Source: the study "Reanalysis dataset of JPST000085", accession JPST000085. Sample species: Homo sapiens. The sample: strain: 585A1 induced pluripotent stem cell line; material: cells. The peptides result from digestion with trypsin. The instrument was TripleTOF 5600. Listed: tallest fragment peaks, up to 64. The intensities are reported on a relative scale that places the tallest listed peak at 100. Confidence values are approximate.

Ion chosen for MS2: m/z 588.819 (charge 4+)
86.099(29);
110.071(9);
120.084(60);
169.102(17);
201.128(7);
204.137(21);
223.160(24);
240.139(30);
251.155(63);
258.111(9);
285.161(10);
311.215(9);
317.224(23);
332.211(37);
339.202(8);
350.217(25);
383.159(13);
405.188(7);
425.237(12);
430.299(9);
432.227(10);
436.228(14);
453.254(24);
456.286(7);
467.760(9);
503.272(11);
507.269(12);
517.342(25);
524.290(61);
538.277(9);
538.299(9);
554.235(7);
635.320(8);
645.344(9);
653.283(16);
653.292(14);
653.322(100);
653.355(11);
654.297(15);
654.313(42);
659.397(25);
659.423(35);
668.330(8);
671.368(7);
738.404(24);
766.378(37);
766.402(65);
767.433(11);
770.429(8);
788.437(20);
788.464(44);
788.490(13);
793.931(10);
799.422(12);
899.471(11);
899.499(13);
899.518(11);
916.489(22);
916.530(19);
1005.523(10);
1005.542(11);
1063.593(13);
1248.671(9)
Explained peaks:
* 653.322 = b6
* 766.402 = b7
* 251.155 = b2
* 524.290 = int. PAAVNA
* 120.084 = immonium F
* 788.464 = y8
* 332.211 = b3-H2O
* 240.139 = int. PAA
* 86.099 = immonium L/I
* 350.217 = b3
* 517.342 = y5
* 659.397 = y7
* 223.160 = a2
* 738.404 = a7
* 453.254 = int. PAAVN
* 317.224 = y3
* 916.489 = b9-H2O
* 204.137 = y2
* 916.530 = y9
* 1063.593 = y10
* 503.272 = b10++
* 899.471 = y9-NH3
* 285.161 = int. AVN
* 1005.523 = b10
* 432.227 = b8++
* 793.931 = y16++
* 645.344 = b13++
* 1248.671 = y12
* 538.277 = b5
* 110.071 = immonium H
* 430.299 = y4
* 258.111 = int. QE
* 770.429 = y8-H2O
Assignment: HLVMGDIPAAVNAFQEAASLLGK
How sure: 0.99
Chemical formula: C105H170N28O31S
Source protein: Nuclear autoantigenic sperm protein (NASP, P49321)
Protein positions: 53-75